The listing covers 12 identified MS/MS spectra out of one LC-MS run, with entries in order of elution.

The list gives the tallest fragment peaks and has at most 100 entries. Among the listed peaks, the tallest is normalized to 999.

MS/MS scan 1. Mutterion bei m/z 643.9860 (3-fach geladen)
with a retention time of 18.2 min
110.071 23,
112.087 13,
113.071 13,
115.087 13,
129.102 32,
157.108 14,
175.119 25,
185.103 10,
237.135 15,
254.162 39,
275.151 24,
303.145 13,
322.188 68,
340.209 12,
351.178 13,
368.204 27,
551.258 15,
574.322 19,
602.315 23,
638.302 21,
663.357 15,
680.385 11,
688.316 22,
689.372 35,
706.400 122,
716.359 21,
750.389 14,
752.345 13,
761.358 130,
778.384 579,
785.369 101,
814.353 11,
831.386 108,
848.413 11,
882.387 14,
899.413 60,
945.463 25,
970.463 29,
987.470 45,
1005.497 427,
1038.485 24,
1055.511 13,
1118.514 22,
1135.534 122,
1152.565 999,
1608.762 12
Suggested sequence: RYKSQDPRNPHNDRF
Reliability: 0.99
Observed mass: 1928.936 Da
Peak assignments: 110.07 is immonium H | 112.09 is immonium R-NH3 | 254.16 is int(PR) | 303.15 is b2-NH3 | 322.19 is y2 | 368.20 is int(PRN) | 551.26 is y4 | 602.32 is int(PRNPH) | 663.36 is b5 | 688.32 is y5 | 716.36 is int(PRNPHN) | 750.39 is a6 | 761.36 is b6-NH3 | 778.38 is b6 | 785.37 is y6 | 882.39 is y7-NH3 | 899.41 is y7 | 1038.49 is y8-NH3 | 1055.51 is y8 | 1135.53 is y9-NH3 | 1152.57 is y9 | 1608.76 is b13

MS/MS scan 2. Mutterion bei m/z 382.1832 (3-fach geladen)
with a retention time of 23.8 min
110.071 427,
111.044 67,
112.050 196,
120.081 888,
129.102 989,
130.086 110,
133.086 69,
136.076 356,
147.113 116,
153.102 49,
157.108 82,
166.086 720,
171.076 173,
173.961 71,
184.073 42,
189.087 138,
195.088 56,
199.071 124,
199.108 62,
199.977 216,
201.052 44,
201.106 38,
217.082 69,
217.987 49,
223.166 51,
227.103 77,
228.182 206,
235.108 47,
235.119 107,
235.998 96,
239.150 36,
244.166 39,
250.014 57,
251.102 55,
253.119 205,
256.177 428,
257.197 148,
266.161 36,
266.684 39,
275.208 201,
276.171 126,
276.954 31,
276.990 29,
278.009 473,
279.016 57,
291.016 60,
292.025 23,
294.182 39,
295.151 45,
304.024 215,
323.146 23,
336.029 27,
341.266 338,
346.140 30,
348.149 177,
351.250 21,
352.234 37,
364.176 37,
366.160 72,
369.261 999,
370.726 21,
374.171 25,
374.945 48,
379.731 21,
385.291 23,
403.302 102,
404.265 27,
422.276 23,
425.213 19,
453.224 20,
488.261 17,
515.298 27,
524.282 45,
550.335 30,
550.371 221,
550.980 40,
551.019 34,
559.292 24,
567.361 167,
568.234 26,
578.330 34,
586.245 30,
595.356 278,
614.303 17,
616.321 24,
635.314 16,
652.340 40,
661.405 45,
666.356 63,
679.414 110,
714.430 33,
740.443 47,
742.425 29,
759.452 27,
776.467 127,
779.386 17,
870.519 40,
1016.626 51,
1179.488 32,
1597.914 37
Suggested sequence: HPMYGAGHKF
Reliability: 0.99
Observed mass: 1143.528 Da
Peak assignments: 110.07 is immonium H | 120.08 is immonium F | 136.08 is immonium Y | 166.09 is y1 | 235.12 is b2 | 276.17 is y2-H2O | 294.18 is y2 | 323.15 is int(GAGH) | 348.15 is b3-H2O | 366.16 is b3 | 488.26 is y4 | 568.23 is b5-H2O | 586.25 is b5 | 616.32 is y6 | 779.39 is y7
Likely interfering peptide: RVLPEFKKK (3+, m/z 382.24): 147.11 is y1 | 256.18 is b2 | 275.21 is y2 | 369.26 is b3 | 403.30 is y3 | 550.37 is y4 | 595.36 is b5 | 679.41 is y5 | 742.43 is b6 | 776.47 is y6 | 870.52 is b7

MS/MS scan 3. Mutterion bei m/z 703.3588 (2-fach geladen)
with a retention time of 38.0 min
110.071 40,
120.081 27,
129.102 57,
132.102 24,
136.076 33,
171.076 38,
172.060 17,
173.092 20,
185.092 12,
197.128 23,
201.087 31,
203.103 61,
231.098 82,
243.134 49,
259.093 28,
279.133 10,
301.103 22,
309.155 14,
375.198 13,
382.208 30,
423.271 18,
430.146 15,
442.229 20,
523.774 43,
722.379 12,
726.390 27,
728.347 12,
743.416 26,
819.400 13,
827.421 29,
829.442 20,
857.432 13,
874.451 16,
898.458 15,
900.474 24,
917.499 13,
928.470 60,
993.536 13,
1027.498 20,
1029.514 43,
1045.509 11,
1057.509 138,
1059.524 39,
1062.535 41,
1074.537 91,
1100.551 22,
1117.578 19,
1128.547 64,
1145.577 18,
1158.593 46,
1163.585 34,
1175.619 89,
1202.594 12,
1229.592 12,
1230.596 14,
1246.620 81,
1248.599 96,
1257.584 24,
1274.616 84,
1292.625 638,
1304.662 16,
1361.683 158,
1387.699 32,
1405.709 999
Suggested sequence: TEVTRRMAEAEL
Reliability: 0.99
Observed mass: 1404.703 Da
Peak assignments: 132.10 is y1 | 203.10 is a2 | 231.10 is b2 | 243.13 is y2-H2O | 726.39 is b6-NH3 | 743.42 is b6 | 819.40 is y7 | 857.43 is b7-NH3 | 874.45 is b7 | 928.47 is b8-NH3 | 1057.51 is b9-NH3 | 1059.52 is y9-NH3 | 1074.54 is b9 | 1117.58 is a10 | 1128.55 is b10-NH3 | 1145.58 is b10 | 1158.59 is y10-NH3 | 1175.62 is y10 | 1246.62 is a11 | 1257.58 is b11-NH3 | 1274.62 is b11 | 1304.66 is y11 | 1405.71 is p

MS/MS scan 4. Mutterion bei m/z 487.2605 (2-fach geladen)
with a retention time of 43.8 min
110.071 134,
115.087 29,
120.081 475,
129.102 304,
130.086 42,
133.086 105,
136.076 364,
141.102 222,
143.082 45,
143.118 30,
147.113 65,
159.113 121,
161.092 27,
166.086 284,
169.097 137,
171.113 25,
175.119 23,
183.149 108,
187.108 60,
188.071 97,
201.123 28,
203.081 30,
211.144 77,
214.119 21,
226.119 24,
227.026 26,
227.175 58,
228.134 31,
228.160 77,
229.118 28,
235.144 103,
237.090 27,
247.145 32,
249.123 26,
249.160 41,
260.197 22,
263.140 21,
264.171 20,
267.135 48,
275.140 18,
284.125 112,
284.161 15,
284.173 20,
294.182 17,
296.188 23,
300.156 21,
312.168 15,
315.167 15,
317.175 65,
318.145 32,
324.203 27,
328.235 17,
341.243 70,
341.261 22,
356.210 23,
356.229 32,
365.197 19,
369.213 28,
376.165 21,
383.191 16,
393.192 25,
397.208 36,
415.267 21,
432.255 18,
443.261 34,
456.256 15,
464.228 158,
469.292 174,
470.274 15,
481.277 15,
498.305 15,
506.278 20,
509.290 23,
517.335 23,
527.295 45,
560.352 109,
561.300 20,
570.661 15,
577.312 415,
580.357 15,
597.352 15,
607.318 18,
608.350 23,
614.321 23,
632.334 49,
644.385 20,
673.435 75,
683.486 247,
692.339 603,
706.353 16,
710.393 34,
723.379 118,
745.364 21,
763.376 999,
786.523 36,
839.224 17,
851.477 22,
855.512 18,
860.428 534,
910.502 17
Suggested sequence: LPADIARSM
Reliability: 0.99
Observed mass: 972.506 Da
Peak assignments: 183.15 is a2 | 211.14 is b2 | 237.09 is y2 | 264.17 is b3-H2O | 284.13 is int(PAD) | 300.16 is int(ADI) | 369.21 is a4 | 376.17 is y3-NH3 | 393.19 is y3 | 397.21 is b4 | 456.26 is int(DIAR) | 464.23 is y4 | 577.31 is y5 | 692.34 is y6 | 745.36 is y7-H2O | 763.38 is y7 | 860.43 is y8

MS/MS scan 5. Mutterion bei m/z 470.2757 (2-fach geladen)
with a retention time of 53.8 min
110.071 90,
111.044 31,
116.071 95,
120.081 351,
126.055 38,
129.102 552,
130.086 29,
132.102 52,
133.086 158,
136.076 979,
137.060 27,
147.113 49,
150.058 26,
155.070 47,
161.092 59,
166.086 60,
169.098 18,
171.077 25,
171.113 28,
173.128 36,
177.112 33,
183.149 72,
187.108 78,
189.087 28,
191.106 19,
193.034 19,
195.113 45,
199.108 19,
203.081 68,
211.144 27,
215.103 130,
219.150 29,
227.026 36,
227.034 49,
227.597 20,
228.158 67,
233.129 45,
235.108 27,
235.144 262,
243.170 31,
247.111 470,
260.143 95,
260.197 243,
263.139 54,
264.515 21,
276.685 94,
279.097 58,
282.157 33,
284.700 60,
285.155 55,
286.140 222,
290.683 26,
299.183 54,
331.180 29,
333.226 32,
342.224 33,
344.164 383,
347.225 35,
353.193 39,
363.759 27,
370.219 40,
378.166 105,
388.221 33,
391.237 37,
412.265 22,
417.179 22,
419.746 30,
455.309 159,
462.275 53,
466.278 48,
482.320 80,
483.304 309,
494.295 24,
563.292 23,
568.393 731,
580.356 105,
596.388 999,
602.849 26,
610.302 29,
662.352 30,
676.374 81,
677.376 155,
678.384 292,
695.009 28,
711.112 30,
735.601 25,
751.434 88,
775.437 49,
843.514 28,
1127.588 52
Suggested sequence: AARALLPPM
Reliability: 0.99
Observed mass: 938.537 Da
Peak assignments: 150.06 is y1 | 247.11 is y2 | 282.16 is b3-NH3 | 299.18 is b3 | 342.22 is a4 | 344.16 is y3 | 347.23 is b7²⁺ | 353.19 is b4-NH3 | 370.22 is b4 | 412.27 is int(ARAL) | 455.31 is a5 | 466.28 is b5-NH3 | 483.30 is b5 | 568.39 is a6 | 596.39 is b6

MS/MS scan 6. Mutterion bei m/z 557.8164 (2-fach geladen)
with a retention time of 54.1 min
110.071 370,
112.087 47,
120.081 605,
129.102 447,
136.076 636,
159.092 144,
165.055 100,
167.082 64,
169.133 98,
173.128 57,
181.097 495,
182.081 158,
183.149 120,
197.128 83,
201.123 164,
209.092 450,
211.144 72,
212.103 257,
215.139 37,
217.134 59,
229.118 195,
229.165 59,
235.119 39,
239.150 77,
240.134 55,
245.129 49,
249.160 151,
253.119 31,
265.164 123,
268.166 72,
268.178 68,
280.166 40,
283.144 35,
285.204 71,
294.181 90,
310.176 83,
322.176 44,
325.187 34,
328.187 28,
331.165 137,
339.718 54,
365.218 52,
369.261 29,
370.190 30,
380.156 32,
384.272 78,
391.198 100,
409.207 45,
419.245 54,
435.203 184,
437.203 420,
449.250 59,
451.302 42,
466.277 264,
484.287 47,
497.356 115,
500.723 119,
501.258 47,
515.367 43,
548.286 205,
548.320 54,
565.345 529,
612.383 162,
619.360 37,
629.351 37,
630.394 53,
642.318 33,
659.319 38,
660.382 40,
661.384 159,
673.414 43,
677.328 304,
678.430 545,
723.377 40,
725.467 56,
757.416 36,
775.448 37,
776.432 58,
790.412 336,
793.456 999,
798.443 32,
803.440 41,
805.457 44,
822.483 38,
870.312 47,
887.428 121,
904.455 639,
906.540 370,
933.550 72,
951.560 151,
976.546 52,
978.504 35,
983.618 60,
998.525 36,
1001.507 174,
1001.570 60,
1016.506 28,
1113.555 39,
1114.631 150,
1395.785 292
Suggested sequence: (pyro)-QPIDLVRKY
Reliability: 0.99
Observed mass: 1113.618 Da
Peak assignments: 112.09 is immonium R-NH3 | 136.08 is immonium Y | 181.10 is a2 | 182.08 is y1 | 209.09 is b2 | 294.18 is a3 | 310.18 is y2 | 322.18 is b3 | 328.19 is int(DLV) | 339.72 is y5²⁺ | 369.26 is int(LVR) | 384.27 is int(VRK) | 409.21 is a4 | 437.20 is b4 | 449.25 is y3-NH3 | 466.28 is y3 | 484.29 is int(DLVR) | 497.36 is int(LVRK) | 548.32 is y4-NH3 | 565.35 is y4 | 678.43 is y5 | 775.45 is y6-H2O | 776.43 is y6-NH3 | 793.46 is y6 | 805.46 is b7 | 906.54 is y7 | 933.55 is b8 | 1114.63 is p
Likely interfering peptide: LPNIEERIM (2+, m/z 557.80): 211.14 is b2 | 325.19 is b3 | 419.25 is y3 | 548.29 is y4 | 677.33 is y5 | 790.41 is y6 | 904.46 is y7 | 1001.51 is y8

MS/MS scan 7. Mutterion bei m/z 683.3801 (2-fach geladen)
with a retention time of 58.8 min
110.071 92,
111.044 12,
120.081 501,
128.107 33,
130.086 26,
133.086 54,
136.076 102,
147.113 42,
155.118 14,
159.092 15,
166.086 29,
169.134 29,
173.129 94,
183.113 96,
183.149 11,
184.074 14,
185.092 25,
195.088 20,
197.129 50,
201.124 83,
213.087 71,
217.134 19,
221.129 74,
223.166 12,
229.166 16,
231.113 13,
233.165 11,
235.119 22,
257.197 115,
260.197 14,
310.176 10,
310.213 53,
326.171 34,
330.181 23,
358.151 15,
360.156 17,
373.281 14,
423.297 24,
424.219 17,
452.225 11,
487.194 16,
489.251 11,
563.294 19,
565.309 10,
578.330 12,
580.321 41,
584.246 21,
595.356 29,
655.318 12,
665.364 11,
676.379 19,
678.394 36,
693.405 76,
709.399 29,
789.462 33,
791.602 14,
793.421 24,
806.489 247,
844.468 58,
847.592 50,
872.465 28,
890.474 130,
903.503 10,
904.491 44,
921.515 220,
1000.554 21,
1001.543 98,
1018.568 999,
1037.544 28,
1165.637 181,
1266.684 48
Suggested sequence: VTFPDIIRNYK
Reliability: 0.99
Observed mass: 1364.746 Da
Peak assignments: 120.08 is immonium F | 130.09 is y1-NH3 | 136.08 is immonium Y | 147.11 is y1 | 173.13 is a2 | 183.11 is b2-H2O | 185.09 is int(PD-CO) | 201.12 is b2 | 213.09 is int(PD) | 310.18 is y2 | 326.17 is int(PDI) | 330.18 is b3-H2O | 360.16 is int(FPD) | 424.22 is y3 | 563.29 is y4-NH3 | 580.32 is y4 | 595.36 is int(PDIIR) | 676.38 is y5-NH3 | 693.41 is y5 | 709.40 is int(PDIIRN) | 789.46 is y6-NH3 | 806.49 is y6 | 903.50 is y7-H2O | 904.49 is y7-NH3 | 921.52 is y7 | 1000.55 is y8-H2O | 1001.54 is y8-NH3 | 1018.57 is y8 | 1165.64 is y9 | 1266.68 is y10

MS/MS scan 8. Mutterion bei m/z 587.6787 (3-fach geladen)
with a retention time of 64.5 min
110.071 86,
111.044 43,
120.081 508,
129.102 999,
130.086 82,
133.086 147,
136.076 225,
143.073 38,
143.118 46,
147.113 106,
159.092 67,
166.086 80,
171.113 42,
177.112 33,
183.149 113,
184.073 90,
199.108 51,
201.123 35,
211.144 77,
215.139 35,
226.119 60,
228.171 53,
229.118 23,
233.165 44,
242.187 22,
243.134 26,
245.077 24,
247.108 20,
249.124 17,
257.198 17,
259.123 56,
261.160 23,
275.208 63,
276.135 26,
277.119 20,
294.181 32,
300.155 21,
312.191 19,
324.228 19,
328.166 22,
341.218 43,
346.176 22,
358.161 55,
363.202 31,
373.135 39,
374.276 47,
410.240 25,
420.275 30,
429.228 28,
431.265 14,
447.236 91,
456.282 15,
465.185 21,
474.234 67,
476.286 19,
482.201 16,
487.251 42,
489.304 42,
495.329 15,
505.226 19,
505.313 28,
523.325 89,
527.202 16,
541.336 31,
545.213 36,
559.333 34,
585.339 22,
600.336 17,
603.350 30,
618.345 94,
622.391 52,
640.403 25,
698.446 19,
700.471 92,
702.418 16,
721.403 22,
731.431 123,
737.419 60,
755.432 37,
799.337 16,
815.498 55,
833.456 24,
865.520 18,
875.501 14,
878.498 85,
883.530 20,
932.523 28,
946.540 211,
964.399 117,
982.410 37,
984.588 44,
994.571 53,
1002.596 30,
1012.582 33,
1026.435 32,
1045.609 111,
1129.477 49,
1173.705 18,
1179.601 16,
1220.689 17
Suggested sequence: EGLKLVDKFLEDVKK
Reliability: 0.99
Observed mass: 1760.014 Da
Peak assignments: 120.08 is immonium F | 129.10 is y1-H2O | 130.09 is y1-NH3 | 147.11 is y1 | 257.20 is y2-H2O | 275.21 is y2 | 300.16 is b3 | 312.19 is b6-NH3²⁺ | 358.16 is int(LED) | 374.28 is y3 | 410.24 is b4-H2O | 456.28 is int(KLVD) | 489.30 is y4 | 505.23 is int(FLED) | 523.33 is b5-H2O | 541.34 is b5 | 600.34 is y5-H2O | 618.35 is y5 | 622.39 is b6-H2O | 640.40 is b6 | 731.43 is y6 | 737.42 is b7-H2O | 755.43 is b7 | 865.52 is b8-H2O | 878.50 is y7 | 883.53 is b8 | 1012.58 is b9-H2O | 1220.69 is y10

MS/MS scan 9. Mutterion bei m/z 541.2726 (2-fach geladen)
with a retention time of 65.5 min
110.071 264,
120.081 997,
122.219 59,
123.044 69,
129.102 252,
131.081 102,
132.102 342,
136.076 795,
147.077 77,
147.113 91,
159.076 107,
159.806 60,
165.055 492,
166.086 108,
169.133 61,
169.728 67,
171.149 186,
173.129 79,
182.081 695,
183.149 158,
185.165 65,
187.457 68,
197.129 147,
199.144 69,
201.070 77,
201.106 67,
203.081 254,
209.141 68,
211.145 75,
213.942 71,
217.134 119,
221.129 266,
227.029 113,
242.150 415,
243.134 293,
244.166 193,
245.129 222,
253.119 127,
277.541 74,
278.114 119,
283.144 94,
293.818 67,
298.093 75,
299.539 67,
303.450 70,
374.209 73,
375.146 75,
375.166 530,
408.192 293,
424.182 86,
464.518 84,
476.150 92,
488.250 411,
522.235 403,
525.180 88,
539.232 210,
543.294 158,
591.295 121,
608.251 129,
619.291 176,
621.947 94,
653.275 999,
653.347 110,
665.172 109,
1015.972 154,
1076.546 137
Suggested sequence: LPYNMPLAY
Reliability: 0.99
Observed mass: 1080.531 Da
Peak assignments: 136.08 is immonium Y | 182.08 is y1 | 183.15 is a2 | 211.15 is b2 | 253.12 is y2 | 374.21 is b3 | 488.25 is b4 | 591.30 is a5 | 619.29 is b5

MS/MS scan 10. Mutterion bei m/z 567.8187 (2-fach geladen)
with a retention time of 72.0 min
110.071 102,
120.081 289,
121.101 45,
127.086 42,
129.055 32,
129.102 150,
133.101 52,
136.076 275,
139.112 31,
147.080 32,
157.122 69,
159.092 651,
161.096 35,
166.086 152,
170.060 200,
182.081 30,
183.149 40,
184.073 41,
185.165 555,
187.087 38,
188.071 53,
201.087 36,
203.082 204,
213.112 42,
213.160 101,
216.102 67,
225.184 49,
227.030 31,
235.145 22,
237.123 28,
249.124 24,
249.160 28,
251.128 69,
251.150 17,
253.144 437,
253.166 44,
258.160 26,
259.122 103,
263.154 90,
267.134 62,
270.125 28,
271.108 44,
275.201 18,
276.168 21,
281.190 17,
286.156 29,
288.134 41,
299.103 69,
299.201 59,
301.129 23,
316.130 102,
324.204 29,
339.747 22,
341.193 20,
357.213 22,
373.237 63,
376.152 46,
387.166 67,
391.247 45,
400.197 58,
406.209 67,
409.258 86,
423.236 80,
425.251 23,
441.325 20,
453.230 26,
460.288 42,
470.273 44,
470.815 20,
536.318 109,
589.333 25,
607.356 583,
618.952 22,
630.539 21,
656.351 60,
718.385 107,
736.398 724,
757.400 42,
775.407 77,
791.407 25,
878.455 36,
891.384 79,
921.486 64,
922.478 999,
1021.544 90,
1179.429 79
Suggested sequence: LVWEAIRTF
Reliability: 0.99
Observed mass: 1133.623 Da
Peak assignments: 120.08 is immonium F | 159.09 is immonium W | 166.09 is y1 | 185.17 is a2 | 201.09 is int(EA) | 213.16 is b2 | 249.12 is y2-H2O | 258.16 is int(VW-CO) | 267.13 is y2 | 286.16 is int(VW) | 288.13 is int(WE-CO) | 316.13 is int(WE) | 387.17 is int(WEA) | 406.21 is y3-NH3 | 423.24 is y3 | 453.23 is y7-NH3²⁺ | 470.27 is int(EAIR) | 536.32 is y4 | 607.36 is y5 | 718.39 is y6-H2O | 736.40 is y6 | 922.48 is y7 | 1021.54 is y8

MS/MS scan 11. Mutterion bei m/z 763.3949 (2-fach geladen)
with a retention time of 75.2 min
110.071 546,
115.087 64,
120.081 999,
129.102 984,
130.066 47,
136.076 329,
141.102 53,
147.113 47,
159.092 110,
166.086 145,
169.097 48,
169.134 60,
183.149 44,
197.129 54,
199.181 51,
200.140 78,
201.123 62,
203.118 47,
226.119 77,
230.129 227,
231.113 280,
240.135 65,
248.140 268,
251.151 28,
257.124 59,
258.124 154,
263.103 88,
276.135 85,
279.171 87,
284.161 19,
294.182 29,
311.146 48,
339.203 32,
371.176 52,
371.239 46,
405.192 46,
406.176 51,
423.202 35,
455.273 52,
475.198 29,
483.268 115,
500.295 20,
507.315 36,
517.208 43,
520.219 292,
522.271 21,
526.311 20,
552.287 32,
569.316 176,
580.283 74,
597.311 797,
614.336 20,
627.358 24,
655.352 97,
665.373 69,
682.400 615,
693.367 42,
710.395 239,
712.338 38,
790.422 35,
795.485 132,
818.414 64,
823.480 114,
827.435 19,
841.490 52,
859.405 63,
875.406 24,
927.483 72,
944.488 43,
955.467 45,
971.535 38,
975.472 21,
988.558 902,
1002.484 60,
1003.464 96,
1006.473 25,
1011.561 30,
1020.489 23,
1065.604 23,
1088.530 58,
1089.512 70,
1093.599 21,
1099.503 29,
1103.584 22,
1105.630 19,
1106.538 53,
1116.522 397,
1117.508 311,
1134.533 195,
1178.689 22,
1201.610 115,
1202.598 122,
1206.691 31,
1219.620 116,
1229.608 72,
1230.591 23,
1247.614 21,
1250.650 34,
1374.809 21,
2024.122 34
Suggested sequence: QFFDPRTQNILF
Reliability: 0.99
Observed mass: 1524.775 Da
Peak assignments: 120.08 is immonium F | 166.09 is y1 | 248.14 is a2 | 258.12 is b2-H2O | 276.14 is b2 | 279.17 is y2 | 405.19 is b3-H2O | 406.18 is b3-NH3 | 423.20 is b3 | 483.27 is int(PRTQ) | 520.22 is b4-H2O | 597.31 is int(PRTQN) | 710.40 is int(PRTQNI) | 875.41 is b7-NH3 | 971.54 is y8-NH3 | 988.56 is y8 | 1002.48 is b8-H2O | 1003.46 is b8-NH3 | 1020.49 is b8 | 1103.58 is y9 | 1106.54 is a9 | 1116.52 is b9-H2O | 1117.51 is b9-NH3 | 1134.53 is b9 | 1219.62 is a10 | 1229.61 is b10-H2O | 1230.59 is b10-NH3 | 1247.61 is b10 | 1250.65 is y10

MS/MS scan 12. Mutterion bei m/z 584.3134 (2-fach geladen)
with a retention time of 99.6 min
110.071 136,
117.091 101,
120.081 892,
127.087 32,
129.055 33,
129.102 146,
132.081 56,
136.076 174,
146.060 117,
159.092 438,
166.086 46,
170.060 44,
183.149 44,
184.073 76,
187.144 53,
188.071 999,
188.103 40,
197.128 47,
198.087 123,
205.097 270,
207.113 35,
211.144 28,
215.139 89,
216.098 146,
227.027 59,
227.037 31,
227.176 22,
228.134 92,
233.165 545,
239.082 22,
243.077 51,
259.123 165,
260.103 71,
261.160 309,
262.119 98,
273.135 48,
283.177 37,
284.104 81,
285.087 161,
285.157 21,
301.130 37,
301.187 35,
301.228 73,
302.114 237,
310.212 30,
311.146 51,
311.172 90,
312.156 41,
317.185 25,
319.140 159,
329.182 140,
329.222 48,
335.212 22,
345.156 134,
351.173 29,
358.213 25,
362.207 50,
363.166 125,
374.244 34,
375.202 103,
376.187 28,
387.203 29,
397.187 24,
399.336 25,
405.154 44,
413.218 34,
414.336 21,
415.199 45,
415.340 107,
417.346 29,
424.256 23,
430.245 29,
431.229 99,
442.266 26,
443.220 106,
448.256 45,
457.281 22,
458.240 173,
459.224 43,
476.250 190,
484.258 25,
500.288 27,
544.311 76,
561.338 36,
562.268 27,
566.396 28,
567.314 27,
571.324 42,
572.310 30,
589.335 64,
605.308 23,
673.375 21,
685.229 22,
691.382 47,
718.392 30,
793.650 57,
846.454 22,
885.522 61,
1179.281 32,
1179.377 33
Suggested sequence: LFNTLFLNW
Reliability: 0.99
Observed mass: 1166.612 Da
Peak assignments: 120.08 is immonium F | 159.09 is immonium W | 205.10 is y1 | 233.17 is a2 | 261.16 is b2 | 301.13 is y2-H2O | 302.11 is y2-NH3 | 311.17 is int(NTL-H2O) | 319.14 is y2 | 329.18 is int(NTL) | 345.16 is int(FNT-H2O) | 362.21 is int(TLF) | 363.17 is int(FNT) | 374.24 is int(LFL) | 375.20 is b3 | 415.20 is y3-NH3 | 448.26 is a4 | 458.24 is b4-H2O | 459.22 is b4-NH3 | 476.25 is b4 | 561.34 is a5 | 562.27 is y4-NH3 | 571.32 is b5-H2O | 572.31 is b5-NH3 | 589.34 is b5 | 718.39 is b6-H2O

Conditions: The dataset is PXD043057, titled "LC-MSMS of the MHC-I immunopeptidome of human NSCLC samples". Taxon: Homo sapiens. Sample conditions: material: lung tumor tissue; clinical group: non-small cell lung carcinoma; extract: MHC class I immunoprecipitation (W6/32), eluted peptides. Digestion protocol: none (no protease). For these measurements the instrument was orbitrap.